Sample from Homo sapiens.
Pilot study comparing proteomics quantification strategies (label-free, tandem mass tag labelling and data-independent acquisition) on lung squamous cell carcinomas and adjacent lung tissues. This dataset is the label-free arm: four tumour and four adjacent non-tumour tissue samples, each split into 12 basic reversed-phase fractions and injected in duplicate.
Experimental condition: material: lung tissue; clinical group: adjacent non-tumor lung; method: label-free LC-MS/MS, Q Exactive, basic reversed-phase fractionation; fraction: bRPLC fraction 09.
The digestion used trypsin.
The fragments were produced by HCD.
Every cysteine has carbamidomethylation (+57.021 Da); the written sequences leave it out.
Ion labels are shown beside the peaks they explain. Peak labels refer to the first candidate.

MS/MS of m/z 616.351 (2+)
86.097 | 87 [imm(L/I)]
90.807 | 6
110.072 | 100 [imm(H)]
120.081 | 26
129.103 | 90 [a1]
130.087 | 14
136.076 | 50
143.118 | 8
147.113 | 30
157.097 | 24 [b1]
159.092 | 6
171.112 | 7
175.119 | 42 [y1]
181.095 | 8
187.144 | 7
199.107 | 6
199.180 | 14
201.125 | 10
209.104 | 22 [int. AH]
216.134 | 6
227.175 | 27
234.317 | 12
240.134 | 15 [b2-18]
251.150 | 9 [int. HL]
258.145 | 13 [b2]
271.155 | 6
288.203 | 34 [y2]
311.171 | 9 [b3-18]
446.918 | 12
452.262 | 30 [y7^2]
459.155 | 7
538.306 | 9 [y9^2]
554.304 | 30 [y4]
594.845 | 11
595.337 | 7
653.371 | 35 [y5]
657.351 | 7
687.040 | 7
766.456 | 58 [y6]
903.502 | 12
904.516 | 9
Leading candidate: (+43.01)-ITAHLVHELR 99%
Modified residues: carbamylation on the N-terminus
Formula: C54H90N18O15
Explained intensity: 66%
Residues whose order the peaks leave open: H7-E8